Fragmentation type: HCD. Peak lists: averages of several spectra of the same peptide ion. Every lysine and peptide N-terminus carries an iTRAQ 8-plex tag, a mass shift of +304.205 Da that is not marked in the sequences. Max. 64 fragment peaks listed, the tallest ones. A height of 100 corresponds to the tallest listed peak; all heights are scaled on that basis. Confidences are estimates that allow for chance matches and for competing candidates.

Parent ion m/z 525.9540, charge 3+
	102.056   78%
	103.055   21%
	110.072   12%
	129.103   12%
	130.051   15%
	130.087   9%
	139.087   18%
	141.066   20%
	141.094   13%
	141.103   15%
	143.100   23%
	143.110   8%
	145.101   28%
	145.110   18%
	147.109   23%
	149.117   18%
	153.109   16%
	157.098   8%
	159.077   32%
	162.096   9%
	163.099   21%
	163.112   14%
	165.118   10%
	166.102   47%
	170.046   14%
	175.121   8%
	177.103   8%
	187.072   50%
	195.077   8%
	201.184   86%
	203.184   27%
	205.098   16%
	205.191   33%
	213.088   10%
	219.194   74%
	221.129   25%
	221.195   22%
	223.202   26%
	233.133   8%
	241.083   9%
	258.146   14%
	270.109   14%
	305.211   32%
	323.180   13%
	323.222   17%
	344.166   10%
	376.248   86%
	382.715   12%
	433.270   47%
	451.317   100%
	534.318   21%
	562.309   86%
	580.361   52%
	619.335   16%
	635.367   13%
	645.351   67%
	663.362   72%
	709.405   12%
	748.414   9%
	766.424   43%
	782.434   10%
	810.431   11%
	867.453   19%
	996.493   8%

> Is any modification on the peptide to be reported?
No modification to report.

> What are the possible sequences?
AGETFGEEK, probability 0.99

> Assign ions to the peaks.
451.317 = y1; 580.361 = y2; 709.405 = y3; 766.424 = y4; 376.248 = b1; 433.270 = b2; 562.309 = b3; 663.362 = b4; 810.431 = b5; 867.453 = b6; 996.493 = b7; 748.414 = y4-18; 645.351 = b4-18; 534.318 = a3; 635.367 = a4; 782.434 = a5; 102.056 = immonium E; 305.211 = whole tag

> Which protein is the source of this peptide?
Phosphoenolpyruvate-protein phosphotransferase (ptsI, P08839), residues 61 to 69.

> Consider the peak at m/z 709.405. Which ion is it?
It is y3 at m/z 709.405: the last 3 residues (EEK), charge 1+.

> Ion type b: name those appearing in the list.
b1, b2, b3, b4, b5, b6 and b7.